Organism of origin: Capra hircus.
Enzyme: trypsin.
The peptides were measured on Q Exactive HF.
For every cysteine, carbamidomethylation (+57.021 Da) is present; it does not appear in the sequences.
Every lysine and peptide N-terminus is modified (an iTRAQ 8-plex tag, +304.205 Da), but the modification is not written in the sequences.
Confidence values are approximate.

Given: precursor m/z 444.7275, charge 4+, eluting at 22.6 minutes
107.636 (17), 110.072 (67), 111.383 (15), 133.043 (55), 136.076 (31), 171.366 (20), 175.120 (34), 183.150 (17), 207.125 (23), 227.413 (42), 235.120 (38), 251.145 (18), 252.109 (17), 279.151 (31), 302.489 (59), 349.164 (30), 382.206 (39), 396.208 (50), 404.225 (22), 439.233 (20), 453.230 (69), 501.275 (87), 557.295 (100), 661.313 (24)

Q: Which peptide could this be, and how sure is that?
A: HDPHNPLCPGATR (firm)

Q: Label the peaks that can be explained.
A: 557.295 b2, 501.275 y5, 453.230 b5^2, 110.072 imm H, 302.489 b5^3, 133.043 imm C(cam), 396.208 b4^2, 235.120 internal PH, 175.120 y1, 279.151 b2^2, 349.164 internal PHN, 661.313 y6, 207.125 internal PH-CO, 404.225 y4, 251.145 y5^2, 252.109 internal HN

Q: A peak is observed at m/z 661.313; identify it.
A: Identity of m/z 661.313: y6 - the last 6 residues (CPGATR), charge 1+.